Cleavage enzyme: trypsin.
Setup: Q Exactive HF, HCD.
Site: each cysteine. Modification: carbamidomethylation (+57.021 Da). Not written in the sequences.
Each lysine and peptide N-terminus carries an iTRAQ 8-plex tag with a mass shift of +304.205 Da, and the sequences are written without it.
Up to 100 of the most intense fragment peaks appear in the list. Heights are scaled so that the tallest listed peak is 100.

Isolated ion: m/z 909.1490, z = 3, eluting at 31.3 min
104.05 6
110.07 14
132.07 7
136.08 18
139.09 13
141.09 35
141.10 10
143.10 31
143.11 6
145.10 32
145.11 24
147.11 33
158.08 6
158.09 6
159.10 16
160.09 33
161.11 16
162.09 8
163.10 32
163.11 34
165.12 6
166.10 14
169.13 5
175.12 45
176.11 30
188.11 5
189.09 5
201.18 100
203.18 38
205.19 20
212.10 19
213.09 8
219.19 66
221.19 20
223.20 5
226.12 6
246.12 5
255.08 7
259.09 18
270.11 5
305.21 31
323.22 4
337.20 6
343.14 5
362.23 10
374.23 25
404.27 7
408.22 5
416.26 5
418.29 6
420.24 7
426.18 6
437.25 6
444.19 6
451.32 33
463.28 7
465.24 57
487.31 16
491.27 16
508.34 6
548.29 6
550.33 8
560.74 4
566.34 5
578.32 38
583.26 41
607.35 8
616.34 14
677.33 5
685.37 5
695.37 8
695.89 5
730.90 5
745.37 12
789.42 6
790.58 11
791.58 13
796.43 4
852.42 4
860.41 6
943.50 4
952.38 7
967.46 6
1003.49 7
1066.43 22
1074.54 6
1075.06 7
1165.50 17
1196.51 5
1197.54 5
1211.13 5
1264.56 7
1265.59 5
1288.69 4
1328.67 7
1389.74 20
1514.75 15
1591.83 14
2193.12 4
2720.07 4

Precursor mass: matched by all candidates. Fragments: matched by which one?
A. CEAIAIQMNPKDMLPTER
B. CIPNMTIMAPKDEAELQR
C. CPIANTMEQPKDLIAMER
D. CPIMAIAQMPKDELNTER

CIPNMTIMAPKDEAELQR, candidate B. Ion types: b and y; matched: 3 for A, 14 for B, 2 for C and 2 for D.

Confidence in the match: confident
Matched peaks: 175.12 (y1); 416.26 (y3); 616.34 (y5); 745.37 (y6); 860.41 (y7); 1389.74 (y9); 695.37 (y9 2+); 730.90 (y10 2+); 1591.83 (y11); 796.43 (y11 2+); 1074.54 (y16 2+); 465.24 (b1); 578.32 (b2); 789.42 (b4); 158.09 (y1-NH3); 1003.49 (b6-H2O); 437.25 (a1); 550.33 (a2); 104.05 (Imm-M); 305.21 (tag ion)